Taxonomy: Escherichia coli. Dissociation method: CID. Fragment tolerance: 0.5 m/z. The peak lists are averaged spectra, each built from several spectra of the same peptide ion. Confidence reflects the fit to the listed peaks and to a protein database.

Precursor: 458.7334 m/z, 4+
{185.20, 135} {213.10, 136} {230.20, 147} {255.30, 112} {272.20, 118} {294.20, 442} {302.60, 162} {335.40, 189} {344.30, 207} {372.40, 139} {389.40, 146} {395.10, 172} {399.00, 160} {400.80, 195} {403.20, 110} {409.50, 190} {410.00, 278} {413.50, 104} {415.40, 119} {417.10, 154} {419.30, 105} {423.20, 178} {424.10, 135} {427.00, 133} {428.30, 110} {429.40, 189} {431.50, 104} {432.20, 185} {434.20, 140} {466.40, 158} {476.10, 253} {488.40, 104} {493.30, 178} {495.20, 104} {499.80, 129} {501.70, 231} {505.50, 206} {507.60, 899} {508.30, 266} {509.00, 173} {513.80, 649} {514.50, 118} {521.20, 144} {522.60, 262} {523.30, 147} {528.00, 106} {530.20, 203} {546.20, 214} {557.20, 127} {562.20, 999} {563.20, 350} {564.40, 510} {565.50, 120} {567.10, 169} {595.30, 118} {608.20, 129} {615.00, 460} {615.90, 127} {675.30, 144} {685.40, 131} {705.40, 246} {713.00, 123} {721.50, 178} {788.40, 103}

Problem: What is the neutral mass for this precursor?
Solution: That works out to 1830.904 Da: (m/z − 1.00728) × 4.

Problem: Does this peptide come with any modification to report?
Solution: Yes. The peptide carries the following: oxidation on M14.

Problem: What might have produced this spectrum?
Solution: NHHNTTILLIEHDM(+15.99)K
Confidence in the match: 0.99
Close rivals: none

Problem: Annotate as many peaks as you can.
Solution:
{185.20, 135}[unassigned] {213.10, 136}[unassigned] {230.20, 147}[unassigned] {255.30, 112}[unassigned] {272.20, 118}[unassigned] {294.20, 442}[y2] {302.60, 162}[unassigned] {335.40, 189}[unassigned] {344.30, 207}[unassigned] {372.40, 139}[unassigned] {389.40, 146}[unassigned] {395.10, 172}[unassigned] {399.00, 160}[unassigned] {400.80, 195}[unassigned] {403.20, 110}[unassigned] {409.50, 190}[unassigned] {410.00, 278}[b7^2] {413.50, 104}[unassigned] {415.40, 119}[unassigned] {417.10, 154}[unassigned] {419.30, 105}[unassigned] {423.20, 178}[unassigned] {424.10, 135}[unassigned] {427.00, 133}[unassigned] {428.30, 110}[unassigned] {429.40, 189}[unassigned] {431.50, 104}[unassigned] {432.20, 185}[unassigned] {434.20, 140}[unassigned] {466.40, 158}[b8^2] {476.10, 253}[unassigned] {488.40, 104}[unassigned] {493.30, 178}[unassigned] {495.20, 104}[unassigned] {499.80, 129}[unassigned] {501.70, 231}[unassigned] {505.50, 206}[unassigned] {507.60, 899}[y8^2] {508.30, 266}[unassigned] {509.00, 173}[unassigned] {513.80, 649}[b13^3 or b9-18^2] {514.50, 118}[unassigned] {521.20, 144}[unassigned] {522.60, 262}[unassigned] {523.30, 147}[unassigned] {528.00, 106}[unassigned] {530.20, 203}[unassigned] {546.20, 214}[y4] {557.20, 127}[unassigned] {562.20, 999}[unassigned] {563.20, 350}[unassigned] {564.40, 510}[y9^2] {565.50, 120}[unassigned] {567.10, 169}[unassigned] {595.30, 118}[unassigned] {608.20, 129}[unassigned] {615.00, 460}[y10^2] {615.90, 127}[unassigned] {675.30, 144}[y5] {685.40, 131}[unassigned] {705.40, 246}[b6] {713.00, 123}[unassigned] {721.50, 178}[unassigned] {788.40, 103}[y6]

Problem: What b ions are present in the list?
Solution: b6, b7 and b8.

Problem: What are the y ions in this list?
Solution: y2, y4, y5, y6, y8, y9 and y10.

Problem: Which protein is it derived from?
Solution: High-affinity branched-chain amino acid transport ATP-binding protein LivG (livG, P0A9S7), residues 201 to 215.